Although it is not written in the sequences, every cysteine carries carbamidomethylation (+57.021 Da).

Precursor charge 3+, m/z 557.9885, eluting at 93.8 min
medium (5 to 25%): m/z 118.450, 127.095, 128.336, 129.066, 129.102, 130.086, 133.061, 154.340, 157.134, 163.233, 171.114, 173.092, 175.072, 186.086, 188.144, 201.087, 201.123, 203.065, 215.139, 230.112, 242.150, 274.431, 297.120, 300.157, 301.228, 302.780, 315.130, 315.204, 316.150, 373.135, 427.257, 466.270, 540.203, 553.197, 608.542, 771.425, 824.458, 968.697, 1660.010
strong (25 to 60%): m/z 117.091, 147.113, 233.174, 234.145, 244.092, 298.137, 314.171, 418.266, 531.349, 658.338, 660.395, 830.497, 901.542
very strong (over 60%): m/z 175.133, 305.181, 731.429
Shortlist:
1. DSLLTGALAVAELIASK [confident]
PTMs: none
Share of listed intensity explained: 61%
Cleavages seen: 12 of 16
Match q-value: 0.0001
Residues the ladder does not order: D1-S2, L4-A7
Matched peaks: 129.07 internal GA, 129.10 y(1)-H2O, 130.09 y(1)-NH3, 147.11 y(1), 171.11 internal AV, 173.09 internal AE-CO, 175.07 a(2), 201.09 internal AE, 201.12 y(4)-NH3^2, 203.07 b(2), 215.14 internal LT, 230.11 internal TGA, 234.15 y(2), 242.15 internal GAL, 298.14 b(3)-H2O, 300.16 internal VAE, 305.18 y(3), 314.17 internal AEL, 316.15 b(3), 418.27 y(4), 427.26 internal AELI, 531.35 y(5), 658.34 b(7), 660.40 y(6), 731.43 y(7), 771.43 b(8), 824.46 b(9)-H2O, 830.50 y(8), 901.54 y(9)

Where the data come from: Sampled organism(s): Drosophila melanogaster. Experimental condition: material: flight muscle. The digestion used trypsin. Acquired on Q Exactive HF with HCD.